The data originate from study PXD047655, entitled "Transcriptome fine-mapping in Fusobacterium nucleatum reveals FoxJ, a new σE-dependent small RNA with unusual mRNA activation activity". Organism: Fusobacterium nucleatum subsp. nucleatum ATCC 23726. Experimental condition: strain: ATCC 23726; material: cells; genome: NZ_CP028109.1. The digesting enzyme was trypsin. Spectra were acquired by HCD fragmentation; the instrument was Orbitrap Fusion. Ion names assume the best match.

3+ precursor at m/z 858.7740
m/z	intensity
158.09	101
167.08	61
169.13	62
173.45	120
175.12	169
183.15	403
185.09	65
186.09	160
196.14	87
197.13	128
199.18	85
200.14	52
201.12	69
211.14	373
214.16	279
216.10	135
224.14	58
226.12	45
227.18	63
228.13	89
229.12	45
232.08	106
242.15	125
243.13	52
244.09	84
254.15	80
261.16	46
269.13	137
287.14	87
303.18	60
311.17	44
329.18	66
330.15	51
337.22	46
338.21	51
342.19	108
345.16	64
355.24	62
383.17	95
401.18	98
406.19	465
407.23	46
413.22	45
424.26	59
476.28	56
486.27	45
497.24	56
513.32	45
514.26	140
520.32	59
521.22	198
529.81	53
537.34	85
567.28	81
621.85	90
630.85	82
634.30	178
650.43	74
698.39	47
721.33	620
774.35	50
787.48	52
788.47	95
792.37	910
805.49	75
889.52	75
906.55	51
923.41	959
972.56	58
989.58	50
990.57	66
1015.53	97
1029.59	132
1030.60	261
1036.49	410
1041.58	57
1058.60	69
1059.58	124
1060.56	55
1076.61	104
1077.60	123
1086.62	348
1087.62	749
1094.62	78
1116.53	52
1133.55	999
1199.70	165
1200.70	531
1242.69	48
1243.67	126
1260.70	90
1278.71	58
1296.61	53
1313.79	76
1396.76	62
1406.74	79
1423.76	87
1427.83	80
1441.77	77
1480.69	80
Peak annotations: y10+ (1133.55), y8+ (923.41), y7+ (792.37), y6+ (721.33), y3+ (406.19), y9+ (1036.49), int PL-CO (183.15), int PL (211.14), a2+ (214.16), y4+ (521.22), y5+ (634.30), y1+ (175.12), b2+ (242.15), b10-NH3+ (1077.60), int PLM (342.19), int C[+57.0215]A (232.08), b10-H2O+ (1076.61), y1-NH3+ (158.09), b7-NH3+ (788.47), b12-H2O+ (1260.70), b13-H2O+ (1423.76), int IL-CO (199.18), b5-H2O+ (537.34), b12-H2O++ (630.85), y10++ (567.28), y13+ (1480.69), b10+ (1094.62), b13+ (1441.77), b7+ (805.49), b8-NH3+ (889.52), b6-H2O+ (650.43), int LS (201.12), b9-NH3+ (990.57), int SP (185.09), int IL (227.18), b3+ (355.24), int SP-H2O (167.08), b4-H2O+ (424.26), b2-H2O+ (224.14), b12+ (1278.71), y11+ (1296.61), y10-NH3+ (1116.53), b7-H2O+ (787.48), b3-NH3+ (338.21), b8+ (906.55), b9-H2O+ (989.58), b3-H2O+ (337.22), int LD (229.12), int PLMA (413.22)
Ranked matches:
  QILSLLHTTSPSYPLMASLDC[+57.0215]AR - secure
Modified residues: carbamidomethylation on C21 | Calculated mass: 2573.2982 Da | Error: +0.8 ppm | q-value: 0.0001 | Protein: arginase (cad, D5RE99) | Residues: 255-277 | Neutral mass: 2573.300 Da | Order not shown by the fragments: Q1-I2, S4-H7, T9-S10, P11-S12, C21-A22